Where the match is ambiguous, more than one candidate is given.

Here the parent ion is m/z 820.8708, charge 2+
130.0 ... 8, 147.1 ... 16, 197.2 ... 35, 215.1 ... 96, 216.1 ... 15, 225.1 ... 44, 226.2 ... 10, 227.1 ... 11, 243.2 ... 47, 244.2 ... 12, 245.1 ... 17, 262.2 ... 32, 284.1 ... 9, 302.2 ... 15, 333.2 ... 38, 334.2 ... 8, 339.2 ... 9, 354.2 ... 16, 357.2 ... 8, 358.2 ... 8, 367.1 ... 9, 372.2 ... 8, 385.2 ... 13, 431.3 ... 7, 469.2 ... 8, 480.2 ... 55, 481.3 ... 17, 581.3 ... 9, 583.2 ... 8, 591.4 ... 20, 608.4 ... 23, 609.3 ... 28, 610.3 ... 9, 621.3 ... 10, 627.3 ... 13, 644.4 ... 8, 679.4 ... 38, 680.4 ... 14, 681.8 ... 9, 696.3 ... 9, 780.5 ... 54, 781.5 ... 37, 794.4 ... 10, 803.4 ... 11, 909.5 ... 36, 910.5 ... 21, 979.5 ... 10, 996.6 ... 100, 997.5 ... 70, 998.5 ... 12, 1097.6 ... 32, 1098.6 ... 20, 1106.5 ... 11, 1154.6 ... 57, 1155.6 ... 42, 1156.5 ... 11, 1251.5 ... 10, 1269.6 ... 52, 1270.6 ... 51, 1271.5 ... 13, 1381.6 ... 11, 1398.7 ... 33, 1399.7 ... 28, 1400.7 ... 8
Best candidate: ELEDGTSETAQFADK
Est. probability: 99%
Bonds covered: 13 of 14 | From protein: Arginine--tRNA ligase (argS, A9A493) | Protein positions: 224-238 | Protein's organism: Nitrosopumilus maritimus | Precursor neutral mass: 1639.727 Da
Peak annotations:
y1	147.1
a2	215.1
b2-H2O	225.1
b2	243.2
y2-NH3	245.1
y2	262.2
y3	333.2
b3-H2O	354.2
b3	372.2
b8^2	431.3
b4-H2O	469.2
y4	480.2
y4 M+1	481.3
y5	608.4
b6-H2O	627.3
y6	679.4
y6 M+1	680.4
y7	780.5
y8	909.5
y8 M+1	910.5
y9-NH3	979.5
y9	996.6
y9 M+1	997.5
y10	1097.6
y10 M+1	1098.6
y11	1154.6
y11 M+1	1155.6
y12-H2O	1251.5
y12	1269.6
y12 M+1	1270.6
y13-NH3	1381.6
y13	1398.7
y13 M+1	1399.7

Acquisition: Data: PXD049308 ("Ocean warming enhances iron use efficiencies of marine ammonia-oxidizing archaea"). The analysed material came from Nitrosopumilus maritimus SCM1. Recorded for this sample: strain: SCM1; material: whole cells; medium: trace metal clean medium with 1 mM ammonia. The peptides come from proteins digested with trypsin. Instrument used: Orbitrap Fusion. The fragment scans are low resolution (about ±0.5 m/z).